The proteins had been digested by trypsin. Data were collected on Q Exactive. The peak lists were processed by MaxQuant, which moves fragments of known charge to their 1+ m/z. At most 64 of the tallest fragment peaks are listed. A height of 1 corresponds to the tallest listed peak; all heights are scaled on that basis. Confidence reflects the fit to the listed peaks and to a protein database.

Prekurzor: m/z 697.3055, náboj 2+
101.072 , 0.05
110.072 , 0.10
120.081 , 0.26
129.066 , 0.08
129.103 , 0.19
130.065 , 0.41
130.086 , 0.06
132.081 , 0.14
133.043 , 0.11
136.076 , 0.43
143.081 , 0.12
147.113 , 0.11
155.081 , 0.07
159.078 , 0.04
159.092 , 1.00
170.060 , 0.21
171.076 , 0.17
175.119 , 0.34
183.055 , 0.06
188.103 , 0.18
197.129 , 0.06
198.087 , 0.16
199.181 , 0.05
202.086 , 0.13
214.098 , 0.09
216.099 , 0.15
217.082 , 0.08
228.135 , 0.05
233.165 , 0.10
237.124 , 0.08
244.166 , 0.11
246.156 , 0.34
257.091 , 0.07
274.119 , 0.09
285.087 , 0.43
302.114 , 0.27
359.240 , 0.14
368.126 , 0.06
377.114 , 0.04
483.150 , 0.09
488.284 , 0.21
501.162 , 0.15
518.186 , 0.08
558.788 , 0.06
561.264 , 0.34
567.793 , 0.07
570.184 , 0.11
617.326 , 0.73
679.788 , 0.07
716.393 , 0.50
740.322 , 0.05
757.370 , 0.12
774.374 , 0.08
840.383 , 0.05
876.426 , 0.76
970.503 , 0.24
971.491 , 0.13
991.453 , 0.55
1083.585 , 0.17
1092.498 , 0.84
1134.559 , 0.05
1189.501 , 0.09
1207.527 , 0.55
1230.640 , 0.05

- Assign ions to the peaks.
  133.043 -> imm(C(cam)), 159.092 -> imm(W), 175.119 -> y1, 217.082 -> internal DT, 246.156 -> y2, 274.119 -> a2, 302.114 -> b2, 359.240 -> y3, 377.114 -> internal TDC(cam), 488.284 -> y4, 518.186 -> b4, 617.326 -> y5, 716.393 -> y6, 876.426 -> y7, 991.453 -> y8, 1092.498 -> y9, 1207.527 -> y10

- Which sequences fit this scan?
  1. WDTDC(cam)VEEIAR | 99%

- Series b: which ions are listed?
  b2 and b4.